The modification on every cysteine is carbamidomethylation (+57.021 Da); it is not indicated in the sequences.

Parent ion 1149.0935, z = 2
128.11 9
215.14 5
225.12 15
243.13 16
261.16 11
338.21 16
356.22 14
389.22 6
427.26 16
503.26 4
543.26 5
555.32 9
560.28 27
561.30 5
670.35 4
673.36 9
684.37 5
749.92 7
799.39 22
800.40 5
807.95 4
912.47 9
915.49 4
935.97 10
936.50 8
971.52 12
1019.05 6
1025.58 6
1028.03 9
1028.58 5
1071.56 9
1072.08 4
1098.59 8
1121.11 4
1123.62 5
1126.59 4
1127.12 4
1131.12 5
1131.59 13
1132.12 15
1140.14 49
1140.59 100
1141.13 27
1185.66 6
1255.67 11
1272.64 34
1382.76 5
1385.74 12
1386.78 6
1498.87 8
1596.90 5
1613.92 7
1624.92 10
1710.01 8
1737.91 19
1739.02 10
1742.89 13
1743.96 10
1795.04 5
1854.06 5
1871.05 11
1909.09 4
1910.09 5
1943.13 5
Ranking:
* (ac)-LSLAQEDLISNRNQIGNQNK [secure]
Chemical formula: C95H161N31O35
Monoisotopic mass: 2296.1771 Da
Error: -2.0 ppm
Bond coverage: 13 of 19
From protein: Early endosome antigen 1 (EEA1, Q15075)
Residues: 1056-1075
Organism: Homo sapiens
Measured neutral mass: 2296.172 Da
Order taken from the database: L1-S2, E6-D7, S10-N11, R12-Q14, N19-K20
Fragment matches:
ion	m/z
y2	261.16
y3	389.22
y4	503.26
y5	560.28
y6	673.36
y9	1071.56
y11	1272.64
y12	1385.74
y13++	749.92
y15	1742.89
y16++	935.97
y18++	1028.03
b2	243.13
b3	356.22
b4	427.26
b5	555.32
b7	799.39
b8	912.47
b15	1737.91
y5-NH3	543.26
y12-H2O++	684.37
y18-H2O++	1019.05
b2-H2O	225.12
b3-H2O	338.21
a1	128.11
a2	215.14
p-NH3++	1140.59

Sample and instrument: The sample material stems from Homo sapiens. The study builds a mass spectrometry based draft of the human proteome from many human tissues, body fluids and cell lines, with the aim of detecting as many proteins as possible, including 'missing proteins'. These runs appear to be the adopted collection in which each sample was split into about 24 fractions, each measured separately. Proteins were cut into peptides with trypsin. Fragment ions were generated by HCD.